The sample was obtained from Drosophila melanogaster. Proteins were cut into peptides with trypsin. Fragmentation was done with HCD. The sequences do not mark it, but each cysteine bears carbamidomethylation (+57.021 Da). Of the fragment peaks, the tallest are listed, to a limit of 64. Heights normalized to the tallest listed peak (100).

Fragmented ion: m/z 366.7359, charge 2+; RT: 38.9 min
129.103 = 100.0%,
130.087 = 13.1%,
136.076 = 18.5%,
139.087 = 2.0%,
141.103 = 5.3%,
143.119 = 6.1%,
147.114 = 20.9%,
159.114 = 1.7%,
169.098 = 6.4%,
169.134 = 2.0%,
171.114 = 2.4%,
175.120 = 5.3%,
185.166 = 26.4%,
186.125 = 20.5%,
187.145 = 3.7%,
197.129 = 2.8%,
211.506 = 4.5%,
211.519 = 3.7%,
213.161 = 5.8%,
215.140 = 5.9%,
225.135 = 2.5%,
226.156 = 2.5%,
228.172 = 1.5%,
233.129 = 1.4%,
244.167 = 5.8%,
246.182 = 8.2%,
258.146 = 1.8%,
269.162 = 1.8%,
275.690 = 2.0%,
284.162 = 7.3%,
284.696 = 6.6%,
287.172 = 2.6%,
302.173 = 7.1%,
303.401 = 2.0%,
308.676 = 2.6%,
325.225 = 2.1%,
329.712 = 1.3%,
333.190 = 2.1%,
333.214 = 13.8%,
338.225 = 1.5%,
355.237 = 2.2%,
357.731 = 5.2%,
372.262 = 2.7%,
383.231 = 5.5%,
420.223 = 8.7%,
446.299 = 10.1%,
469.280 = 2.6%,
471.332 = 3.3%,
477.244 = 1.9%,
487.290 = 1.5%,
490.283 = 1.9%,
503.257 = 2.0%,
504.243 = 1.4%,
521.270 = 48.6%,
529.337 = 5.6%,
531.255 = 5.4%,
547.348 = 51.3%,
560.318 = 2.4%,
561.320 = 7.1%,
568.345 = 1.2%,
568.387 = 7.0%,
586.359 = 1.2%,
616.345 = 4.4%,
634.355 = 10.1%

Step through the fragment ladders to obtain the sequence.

The precursor m/z of 366.7359 at charge 2+ translates to a neutral mass of 731.457 Da.

Here is the y series, read from the C-terminus and starting from water plus a proton (19.018):
y1 147.114: +128.096 = K
y2 246.182: +99.068 = V
y3 333.214: +87.032 = S
y4 446.299: +113.085 = L/I
y5 547.348: +101.049 = T
MH+ exceeds the last y ion by 185.12, corresponding to a gap that may be G + K (this step gives no order)

With a proton (1.007) as the starting point, the b ladder from the N-terminus reads:
b2 186.125: +185.118 = a gap that may be G + K (this step gives no order)
b3 287.172: +101.047 = T
b5 487.290: +200.118 = a gap that may be L/I + S, or T + V (this step gives no order)
b6 586.359: +99.069 = V
Beyond the last b ion, up to the whole peptide (MH+, less water): 128.09 = K

Combined: <185.118>TLSVK. These steps give only the mass of each gap. Leu and Ile weigh the same, so both are written L.

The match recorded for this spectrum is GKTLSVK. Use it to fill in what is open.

GK weighs 185.116, for the gap of 185.118.
Calculated mass 731.454 Da; observed 731.457 Da.

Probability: 99%
Annotated peaks: y1-18 at 129.103, y5 at 547.348, y1 at 147.114, b2 at 186.125, y3 at 333.214, y1-17 at 130.087, y4 at 446.299, y2 at 246.182, internal TLS-18 at 284.162, internal TLS at 302.173, b2-17 at 169.098, y4-17(2+) at 215.140, y5-18 at 529.337, b4-17 at 383.231, prec-18(2+) at 357.731, b3 at 287.172, b5-18 at 469.280, b3-18 at 269.162, b5 at 487.290, y2-18 at 228.172, y6(2+) at 338.225, y6-17(2+) at 329.712, b6-18 at 568.345, b6 at 586.359